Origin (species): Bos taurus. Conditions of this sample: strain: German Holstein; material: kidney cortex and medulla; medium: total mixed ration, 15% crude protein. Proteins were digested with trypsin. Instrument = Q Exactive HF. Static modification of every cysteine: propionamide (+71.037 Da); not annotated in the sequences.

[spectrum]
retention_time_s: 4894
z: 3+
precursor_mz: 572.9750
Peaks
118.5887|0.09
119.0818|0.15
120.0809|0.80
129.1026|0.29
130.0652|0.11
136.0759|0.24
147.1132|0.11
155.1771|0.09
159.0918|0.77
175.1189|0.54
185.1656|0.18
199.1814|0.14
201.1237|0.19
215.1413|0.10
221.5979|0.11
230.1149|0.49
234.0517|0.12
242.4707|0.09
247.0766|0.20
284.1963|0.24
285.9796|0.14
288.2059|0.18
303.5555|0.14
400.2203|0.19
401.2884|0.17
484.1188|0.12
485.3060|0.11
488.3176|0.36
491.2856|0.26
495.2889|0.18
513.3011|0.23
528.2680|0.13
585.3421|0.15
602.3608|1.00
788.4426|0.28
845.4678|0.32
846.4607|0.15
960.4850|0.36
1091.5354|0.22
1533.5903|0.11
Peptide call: TQLGLIMDGWNSLIR
Match probability: 99%
Lower-ranked matches: none
Chemical formula: C76H125N21O22S; Calculated monoisotopic mass: 1715.9029 Da; Explained intensity: 63%; Bonds covered: 12 of 14; Protein's organism: Bos taurus; Residues whose order the peaks leave open: T1-Q2, L3-G4
Ion assignments: {"175.1189": "y1", "288.2059": "y2", "401.2884": "y3", "488.3176": "y4", "602.3608": "y5", "788.4426": "y6", "845.4678": "y7", "960.4850": "y8", "1091.5354": "y9", "230.1149": "b2", "400.2203": "b4", "513.3011": "b5", "585.3421": "y5-NH3", "495.2889": "b5-H2O", "485.3060": "a5", "201.1237": "int. SL", "247.0766": "int. MD", "284.1963": "int. LGL", "159.0918": "imm. W"}